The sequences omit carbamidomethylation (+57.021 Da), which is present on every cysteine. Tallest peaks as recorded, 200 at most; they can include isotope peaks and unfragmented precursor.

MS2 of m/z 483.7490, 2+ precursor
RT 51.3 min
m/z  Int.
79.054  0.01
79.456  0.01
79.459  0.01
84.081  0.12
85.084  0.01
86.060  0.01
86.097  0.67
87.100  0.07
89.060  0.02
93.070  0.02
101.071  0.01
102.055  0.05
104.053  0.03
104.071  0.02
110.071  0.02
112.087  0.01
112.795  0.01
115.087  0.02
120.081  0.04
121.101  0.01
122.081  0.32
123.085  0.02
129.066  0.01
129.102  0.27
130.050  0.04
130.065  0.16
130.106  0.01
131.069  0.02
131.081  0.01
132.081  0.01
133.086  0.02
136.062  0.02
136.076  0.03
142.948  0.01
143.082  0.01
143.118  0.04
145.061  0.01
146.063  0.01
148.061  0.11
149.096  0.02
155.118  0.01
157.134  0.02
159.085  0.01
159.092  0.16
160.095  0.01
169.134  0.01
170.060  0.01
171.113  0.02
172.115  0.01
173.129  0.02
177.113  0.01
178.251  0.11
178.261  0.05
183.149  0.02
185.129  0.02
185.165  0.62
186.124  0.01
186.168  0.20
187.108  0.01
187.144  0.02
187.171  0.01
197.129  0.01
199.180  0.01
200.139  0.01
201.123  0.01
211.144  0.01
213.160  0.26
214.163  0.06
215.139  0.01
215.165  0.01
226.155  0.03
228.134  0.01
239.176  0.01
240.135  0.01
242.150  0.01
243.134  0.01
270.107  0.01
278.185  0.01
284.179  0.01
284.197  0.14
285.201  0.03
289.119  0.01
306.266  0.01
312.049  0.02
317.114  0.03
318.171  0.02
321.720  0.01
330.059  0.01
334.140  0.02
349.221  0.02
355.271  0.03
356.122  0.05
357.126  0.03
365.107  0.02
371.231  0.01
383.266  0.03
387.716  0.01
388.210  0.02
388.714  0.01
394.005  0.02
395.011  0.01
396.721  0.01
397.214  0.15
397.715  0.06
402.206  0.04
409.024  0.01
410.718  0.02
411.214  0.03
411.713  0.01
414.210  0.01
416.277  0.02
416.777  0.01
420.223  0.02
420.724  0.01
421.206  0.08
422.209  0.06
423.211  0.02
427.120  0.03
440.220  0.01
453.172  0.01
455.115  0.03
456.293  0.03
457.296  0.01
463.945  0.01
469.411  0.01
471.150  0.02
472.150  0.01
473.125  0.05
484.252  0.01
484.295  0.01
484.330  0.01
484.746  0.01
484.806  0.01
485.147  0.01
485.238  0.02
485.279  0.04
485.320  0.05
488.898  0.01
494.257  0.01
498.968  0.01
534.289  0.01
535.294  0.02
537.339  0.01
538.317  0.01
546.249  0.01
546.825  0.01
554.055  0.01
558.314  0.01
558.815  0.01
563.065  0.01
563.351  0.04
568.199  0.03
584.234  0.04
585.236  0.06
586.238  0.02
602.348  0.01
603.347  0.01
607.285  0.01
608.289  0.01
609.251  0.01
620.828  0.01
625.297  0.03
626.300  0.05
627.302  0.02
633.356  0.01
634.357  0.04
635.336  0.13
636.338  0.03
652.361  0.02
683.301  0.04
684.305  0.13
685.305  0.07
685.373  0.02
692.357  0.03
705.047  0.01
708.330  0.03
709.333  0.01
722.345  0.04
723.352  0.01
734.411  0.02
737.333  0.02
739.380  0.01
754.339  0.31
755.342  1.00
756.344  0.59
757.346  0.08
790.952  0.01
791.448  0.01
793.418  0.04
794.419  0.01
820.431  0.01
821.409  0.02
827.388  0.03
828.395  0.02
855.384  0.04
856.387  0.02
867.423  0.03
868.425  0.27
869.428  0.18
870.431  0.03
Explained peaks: 148.061 [y1 +E]; 334.140 [y2 +W]; 471.150 [y3 +D(+21.98)]; 584.234 [y4 +L]; 683.301 [y5 +V]; 754.339 [y6 +A]; 867.423 [y7 +L]; 213.160 [b2 +VL]; 284.197 [b3 +A]; 383.266 [b4 +V]; 633.356 [b6 +LD(+21.98)]; 130.050 [y1-H2O]; 185.165 [a2]; 355.271 [a4]; 421.206 [internal-AVLD(+21.98)]; 86.097 [immonium L/I]; 102.055 [immonium E]; 159.092 [immonium W]; 87.100 [immonium L/I iso1]; 160.095 [immonium W iso1]; 186.168 [a2 iso1]; 187.171 [a2 iso2]; 214.163 [b2 iso1]; 215.165 [b2 iso2]; 285.201 [b3 iso1]
Candidate: VLAVLDWE with a sodium ion in place of a proton (+21.982 Da) (unlocalised)
Reliability: 0.90
Close rivals: none in contention
Observed mass: 965.483 Da

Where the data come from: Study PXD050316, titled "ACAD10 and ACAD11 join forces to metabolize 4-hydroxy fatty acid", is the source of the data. The biological source of the sample is Homo sapiens. Sample conditions: material: cell lysate affinity pull-down; extract: anti-HA pull-down. For digestion, Glu-C was used. Precursors were fragmented using HCD; instrument: Orbitrap Fusion Lumos.